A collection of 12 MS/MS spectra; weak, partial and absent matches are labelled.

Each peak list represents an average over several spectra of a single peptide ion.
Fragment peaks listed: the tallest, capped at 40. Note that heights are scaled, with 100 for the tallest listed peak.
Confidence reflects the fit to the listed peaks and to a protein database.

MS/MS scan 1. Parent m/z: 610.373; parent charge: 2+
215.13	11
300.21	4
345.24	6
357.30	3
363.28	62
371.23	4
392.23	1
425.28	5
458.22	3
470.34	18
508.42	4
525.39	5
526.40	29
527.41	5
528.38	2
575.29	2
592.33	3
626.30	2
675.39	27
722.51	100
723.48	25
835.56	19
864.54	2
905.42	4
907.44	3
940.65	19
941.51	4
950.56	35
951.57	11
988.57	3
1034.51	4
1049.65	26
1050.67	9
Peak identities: y(6) = 722.51, y(3) = 363.28, y(8) = 950.56, y(4) = 526.40, y(9) = 1049.65, y(6) isotope = 723.48, y(7) = 835.56, a(5) = 470.34, y(8) isotope = 951.57, y(9) isotope = 1050.67, y(3)-H2O = 345.24, y(4) isotope = 527.41, y(9)²⁺ = 525.39, y(4)-H2O = 508.42, a(4) = 357.30
Rank 1: GIVDIPVYPL[Label:13C(6)]K, 0.99

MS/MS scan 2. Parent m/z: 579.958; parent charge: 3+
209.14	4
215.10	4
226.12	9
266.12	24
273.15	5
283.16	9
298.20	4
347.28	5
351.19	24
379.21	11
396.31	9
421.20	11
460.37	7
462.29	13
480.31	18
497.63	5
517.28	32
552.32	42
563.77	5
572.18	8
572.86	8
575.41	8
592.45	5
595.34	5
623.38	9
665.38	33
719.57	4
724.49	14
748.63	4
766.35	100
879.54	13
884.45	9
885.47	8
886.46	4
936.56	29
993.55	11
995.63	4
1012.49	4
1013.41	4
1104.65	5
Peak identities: y(6) = 724.49, y(7) = 884.45, b(2)-H2O = 226.12, y(5) = 623.38, y(4) = 460.37, y(3) = 347.28, b(7)-H2O = 595.34, y(8) = 1012.49, b(3)-NH3 = 298.20
Rank 1: ENAAGLGLQC[Carbamidomethyl]TYLTAR, 0.90

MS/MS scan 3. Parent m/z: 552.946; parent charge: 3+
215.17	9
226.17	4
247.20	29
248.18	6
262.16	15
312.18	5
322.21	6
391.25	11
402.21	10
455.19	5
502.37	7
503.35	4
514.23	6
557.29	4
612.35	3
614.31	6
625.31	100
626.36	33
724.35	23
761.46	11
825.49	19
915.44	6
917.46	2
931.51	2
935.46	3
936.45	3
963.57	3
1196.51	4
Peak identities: y(5) = 625.31, y(5) isotope = 626.36, b(2) = 247.20, y(6) = 724.35, y(7) = 825.49, y(2) = 262.16, y(3) = 391.25, b(5)-H2O = 514.23, b(9)-H2O = 915.44, y(11) = 1196.51, y(8)-H2O = 935.46
Rank 1: FVITAN[Deamidated]GQTVFSESR, 0.99

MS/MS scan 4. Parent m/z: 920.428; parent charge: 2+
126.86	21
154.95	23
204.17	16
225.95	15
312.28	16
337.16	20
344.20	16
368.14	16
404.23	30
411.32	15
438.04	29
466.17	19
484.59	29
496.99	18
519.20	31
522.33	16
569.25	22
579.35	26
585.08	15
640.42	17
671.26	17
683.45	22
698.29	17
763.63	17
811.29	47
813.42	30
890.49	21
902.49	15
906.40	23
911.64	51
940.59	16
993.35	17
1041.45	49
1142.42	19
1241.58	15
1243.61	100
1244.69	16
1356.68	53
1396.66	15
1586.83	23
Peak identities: y(11) = 1243.61, y(12) = 1356.68, prec-H2O²⁺ = 911.64, y(9) = 1041.45, y(7) = 811.29, y(5) = 519.20, y(4) = 404.23, b(6)-H2O = 579.35, b(2) = 154.95, y(14) = 1586.83, a(6) = 569.25, a(2) = 126.86, b(4)-H2O = 337.16, y(10) = 1142.42, b(5)-H2O = 466.17, b(7) = 698.29, y(11) isotope = 1244.69, y(8) = 940.59, a(3) = 225.95
Rank 1: GPVTEITTTEYEN[Deamidated]GEAK, 0.99

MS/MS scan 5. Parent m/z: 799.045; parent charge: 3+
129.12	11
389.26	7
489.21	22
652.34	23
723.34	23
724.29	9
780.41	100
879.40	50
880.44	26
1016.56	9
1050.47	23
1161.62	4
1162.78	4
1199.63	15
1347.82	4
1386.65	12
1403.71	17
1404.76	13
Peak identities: y(8) = 780.41, y(9) = 879.40, y(9) isotope = 880.44, y(7) = 723.34, y(6) = 652.34, y(5) = 489.21, b(14) = 1403.71, b(12) = 1199.63, b(14) isotope = 1404.76, a(2) = 129.12, y(7) isotope = 724.29
Rank 1: GVGGSISYEYEGFGIVGAYGAADR, 0.90

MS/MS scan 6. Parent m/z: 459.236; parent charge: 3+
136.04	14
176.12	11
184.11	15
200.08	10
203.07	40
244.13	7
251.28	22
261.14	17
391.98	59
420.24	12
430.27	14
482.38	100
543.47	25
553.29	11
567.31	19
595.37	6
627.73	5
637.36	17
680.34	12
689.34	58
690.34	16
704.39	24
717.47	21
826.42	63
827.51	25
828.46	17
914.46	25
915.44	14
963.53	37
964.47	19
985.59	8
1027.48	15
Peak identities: y(7)²⁺ = 482.38, y(6) = 826.42, y(9)³⁺ = 391.98, y(5) = 689.34, b(2) = 203.07, y(7) = 963.53, y(6) isotope = 827.51, y(7) isotope = 964.47, y(5) isotope = 690.34, Y immonium = 136.04
Rank 1: MAPIHHHYELK, 0.90

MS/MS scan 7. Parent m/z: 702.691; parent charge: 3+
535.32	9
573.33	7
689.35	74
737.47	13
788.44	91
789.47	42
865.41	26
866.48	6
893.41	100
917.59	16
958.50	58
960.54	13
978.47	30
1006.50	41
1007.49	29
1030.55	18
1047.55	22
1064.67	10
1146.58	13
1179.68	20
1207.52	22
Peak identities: b(8) = 893.41, y(7) = 788.44, y(6) = 689.35, y(9) = 958.50, y(7) isotope = 789.47, b(9) = 1006.50, a(9) = 978.47, b(9) isotope = 1007.49, a(8) = 865.41
Rank 1: RANDTDYGLAAGIVTADLNR, 0.90

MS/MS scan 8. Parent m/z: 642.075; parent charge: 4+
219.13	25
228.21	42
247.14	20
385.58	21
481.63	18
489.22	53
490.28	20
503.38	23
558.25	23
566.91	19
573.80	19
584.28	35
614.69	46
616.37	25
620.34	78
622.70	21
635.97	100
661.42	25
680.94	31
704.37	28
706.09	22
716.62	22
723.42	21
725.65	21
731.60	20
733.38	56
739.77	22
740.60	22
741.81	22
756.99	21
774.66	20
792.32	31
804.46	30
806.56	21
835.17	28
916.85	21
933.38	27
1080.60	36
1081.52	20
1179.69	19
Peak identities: y(5) = 620.34, y(6) = 733.38, y(4) = 489.22, y(9) = 1080.60, y(7) = 804.46, y(8) = 933.38, b(6) = 616.37, b(2) = 219.13, b(5) = 503.38, y(4) isotope = 490.28, y(9) isotope = 1081.52, y(10) = 1179.69
Rank 1: AM[Oxidation]VQGITQNN[Deamidated]AQIVFEALMSNLR, 0.45 or AM[Oxidation]VQGITQN[Deamidated]NAQIVFEALMSNLR, 0.40

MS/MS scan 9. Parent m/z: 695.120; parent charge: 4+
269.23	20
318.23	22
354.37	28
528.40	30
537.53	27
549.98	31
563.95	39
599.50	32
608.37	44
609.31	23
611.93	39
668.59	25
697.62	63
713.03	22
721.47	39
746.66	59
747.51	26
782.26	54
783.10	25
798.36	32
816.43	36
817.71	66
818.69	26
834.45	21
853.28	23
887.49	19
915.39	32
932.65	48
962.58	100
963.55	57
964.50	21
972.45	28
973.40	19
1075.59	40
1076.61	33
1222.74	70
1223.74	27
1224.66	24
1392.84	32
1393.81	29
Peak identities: y(9) = 962.58, y(11) = 1222.74, y(16)²⁺ = 817.71, y(14)²⁺ = 746.66, y(9) isotope = 963.55, y(15)²⁺ = 782.26, y(5) = 608.37, y(10) = 1075.59, y(6) = 721.47, y(11)²⁺ = 611.93, b(6) = 816.43, y(10) isotope = 1076.61, b(7) = 915.39, y(13) = 1392.84, b(6)-H2O = 798.36, y(13) isotope = 1393.81, b(8) = 972.45, b(9)²⁺ = 537.53, y(11) isotope = 1223.74, y(12)²⁺ = 668.59, y(5) isotope = 609.31, y(17)²⁺ = 853.28, b(14)-H2O²⁺ = 713.03, y(7) = 834.45, b(2)-NH3 = 269.23, a(7) or y(8)-H2O = 887.49, b(8) isotope = 973.40
Rank 1: ERPWC[Carbamidomethyl]SVGTAAAVGIFIGALLSMRKS, 0.99

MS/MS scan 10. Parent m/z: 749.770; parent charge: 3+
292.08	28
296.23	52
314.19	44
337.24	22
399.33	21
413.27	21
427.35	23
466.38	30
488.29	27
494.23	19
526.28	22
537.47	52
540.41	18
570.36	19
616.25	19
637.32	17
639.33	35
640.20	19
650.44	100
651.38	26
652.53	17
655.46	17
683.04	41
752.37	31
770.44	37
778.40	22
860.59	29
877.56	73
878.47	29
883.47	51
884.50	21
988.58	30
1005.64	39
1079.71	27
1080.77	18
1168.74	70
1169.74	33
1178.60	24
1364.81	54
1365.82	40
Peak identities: y(6) = 650.44, y(8) = 877.56, y(10) = 1168.74, y(12) = 1364.81, b(3)-H2O = 296.23, y(5) = 537.47, b(8) = 883.47, b(3) = 314.19, y(12)²⁺ = 683.04, y(12) isotope = 1365.82, y(9) = 1005.64, b(7) = 770.44, b(6)-H2O = 639.33, y(10) isotope = 1169.74, b(7)-H2O = 752.37, y(9)-NH3 = 988.58, y(4) = 466.38, y(8) isotope = 878.47, y(8)-NH3 = 860.59, b(10) = 1079.71, y(6) isotope = 651.38, b(4) = 427.35, y(3) = 337.24, a(4) = 399.33, b(8) isotope = 884.50, b(6)-H2O isotope = 640.20, b(10) isotope = 1080.77, b(10)²⁺ = 540.41
Rank 1: LSLLN[Deamidated]DILPVYQQVLAEL[Label:13C(6)]AK, 0.99

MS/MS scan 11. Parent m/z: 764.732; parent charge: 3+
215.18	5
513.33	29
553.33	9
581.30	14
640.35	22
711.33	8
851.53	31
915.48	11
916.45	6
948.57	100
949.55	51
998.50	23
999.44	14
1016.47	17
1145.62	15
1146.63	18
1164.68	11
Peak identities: y(10) = 948.57, y(10) isotope = 949.55, y(9) = 851.53, b(10)-H2O = 998.50, b(6)-H2O = 640.35, y(12)-NH3 = 1146.63, b(10) = 1016.47, y(12)-H2O = 1145.62, b(10)-H2O isotope = 999.44, b(9) = 915.48, b(7)-H2O = 711.33
Rank 1: EPQGFVADATINTPN[Deamidated]GVL[Label:13C(6)]VASGK, 0.60

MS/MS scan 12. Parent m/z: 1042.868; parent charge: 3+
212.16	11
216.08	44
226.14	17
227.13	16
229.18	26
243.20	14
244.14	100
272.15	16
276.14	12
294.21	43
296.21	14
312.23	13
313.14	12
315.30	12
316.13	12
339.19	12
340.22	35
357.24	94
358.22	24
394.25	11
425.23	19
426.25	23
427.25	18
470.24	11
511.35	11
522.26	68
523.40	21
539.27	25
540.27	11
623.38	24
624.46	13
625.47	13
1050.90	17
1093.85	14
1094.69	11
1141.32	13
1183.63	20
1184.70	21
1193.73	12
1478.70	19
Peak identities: b(2) = 244.14, b(3) = 357.24, y(4) = 522.26, a(2) = 216.08, y(2) = 294.21, b(3)-NH3 = 340.22, b(5)-H2O = 539.27, b(3) isotope = 358.22, y(5) = 623.38, y(22)-H2O²⁺ = 1184.70, y(4) isotope = 523.40, y(3) = 425.23, y(19)²⁺ = 1050.90, b(2)-H2O = 226.14, y(5)²⁺ = 312.23, y(5) isotope = 624.46, b(3)-H2O = 339.19, y(22)²⁺ = 1193.73, y(2)-H2O = 276.14, b(4) = 470.24
Rank 1: NELLSLAAQSPNQVTGVRPNGLEDTPMFK, 0.90

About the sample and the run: Organism of origin: Escherichia coli. Frag. method: HCD. Fragment tolerance: 0.5 m/z.